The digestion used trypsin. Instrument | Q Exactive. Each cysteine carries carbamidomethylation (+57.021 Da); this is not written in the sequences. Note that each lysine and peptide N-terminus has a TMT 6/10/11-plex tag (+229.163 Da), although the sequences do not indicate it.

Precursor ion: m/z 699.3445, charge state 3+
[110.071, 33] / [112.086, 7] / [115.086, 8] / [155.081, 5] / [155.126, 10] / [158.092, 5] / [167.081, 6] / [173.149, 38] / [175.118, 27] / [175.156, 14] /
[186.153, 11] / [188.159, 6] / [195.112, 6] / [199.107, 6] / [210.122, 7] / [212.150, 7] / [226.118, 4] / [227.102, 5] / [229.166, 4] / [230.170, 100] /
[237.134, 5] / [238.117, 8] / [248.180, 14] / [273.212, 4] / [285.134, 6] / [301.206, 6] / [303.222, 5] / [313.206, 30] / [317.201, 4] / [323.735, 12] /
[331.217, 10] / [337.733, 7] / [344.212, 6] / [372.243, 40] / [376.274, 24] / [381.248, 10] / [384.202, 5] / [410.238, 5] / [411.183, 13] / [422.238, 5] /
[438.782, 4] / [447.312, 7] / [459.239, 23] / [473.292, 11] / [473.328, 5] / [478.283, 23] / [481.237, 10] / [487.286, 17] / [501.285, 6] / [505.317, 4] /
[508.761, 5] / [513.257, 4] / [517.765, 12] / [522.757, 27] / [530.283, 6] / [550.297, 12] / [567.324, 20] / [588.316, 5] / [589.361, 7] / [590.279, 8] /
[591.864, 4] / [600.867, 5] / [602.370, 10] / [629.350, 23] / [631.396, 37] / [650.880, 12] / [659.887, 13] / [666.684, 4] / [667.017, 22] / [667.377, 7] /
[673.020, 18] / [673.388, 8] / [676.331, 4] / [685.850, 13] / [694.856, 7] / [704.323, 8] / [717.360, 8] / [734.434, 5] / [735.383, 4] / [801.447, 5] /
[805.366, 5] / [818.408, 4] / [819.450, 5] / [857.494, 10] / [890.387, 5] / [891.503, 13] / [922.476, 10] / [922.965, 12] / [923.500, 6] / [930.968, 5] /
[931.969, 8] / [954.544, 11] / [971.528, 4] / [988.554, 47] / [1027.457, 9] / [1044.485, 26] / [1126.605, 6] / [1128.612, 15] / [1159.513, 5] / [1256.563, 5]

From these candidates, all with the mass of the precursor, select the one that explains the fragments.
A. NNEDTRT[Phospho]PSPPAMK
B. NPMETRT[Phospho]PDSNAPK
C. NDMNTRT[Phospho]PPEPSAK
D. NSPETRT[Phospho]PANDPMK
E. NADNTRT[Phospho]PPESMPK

C.

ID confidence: confident
Annotation:
230.170: cleaved tag
631.396: y4
522.757: b7-H3PO4++
376.274: y1
459.239: b2
954.544: y7
481.237: b6++
857.494: y6
704.323: b4
590.279: b3
112.086: R-NH3 immonium
447.312: y2
344.212: b1
805.366: b5
676.331: a4
666.684: precursor-H3PO4+++